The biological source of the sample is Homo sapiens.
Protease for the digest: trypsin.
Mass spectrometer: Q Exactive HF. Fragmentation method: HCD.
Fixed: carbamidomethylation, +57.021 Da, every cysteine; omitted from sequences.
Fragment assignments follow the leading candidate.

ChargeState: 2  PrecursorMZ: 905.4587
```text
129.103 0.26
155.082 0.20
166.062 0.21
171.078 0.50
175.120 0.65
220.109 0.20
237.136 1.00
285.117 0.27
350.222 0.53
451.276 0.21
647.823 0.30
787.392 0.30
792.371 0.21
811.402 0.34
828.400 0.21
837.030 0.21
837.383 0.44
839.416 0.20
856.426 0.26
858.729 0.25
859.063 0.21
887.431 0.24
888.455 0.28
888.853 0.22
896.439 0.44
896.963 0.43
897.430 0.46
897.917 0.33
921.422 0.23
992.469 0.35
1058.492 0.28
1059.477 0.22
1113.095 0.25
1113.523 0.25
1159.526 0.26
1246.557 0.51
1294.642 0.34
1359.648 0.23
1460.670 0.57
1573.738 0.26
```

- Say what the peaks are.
  - y1 +R, 175.120
- y7, 792.371
- y8 +E, 921.422
- y10 +TH, 1159.526
- y11 +S, 1246.557
- y12 +L, 1359.648
- y14^2 +IT, 787.392
- b2 +VH, 237.136
- b3 +I, 350.222

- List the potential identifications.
  1. VHITLSTHECAGLSER (very high, 99%)

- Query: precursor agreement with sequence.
  Against the calculated m/z of 905.4492, the error is +10.4 ppm.

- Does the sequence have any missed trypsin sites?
  No.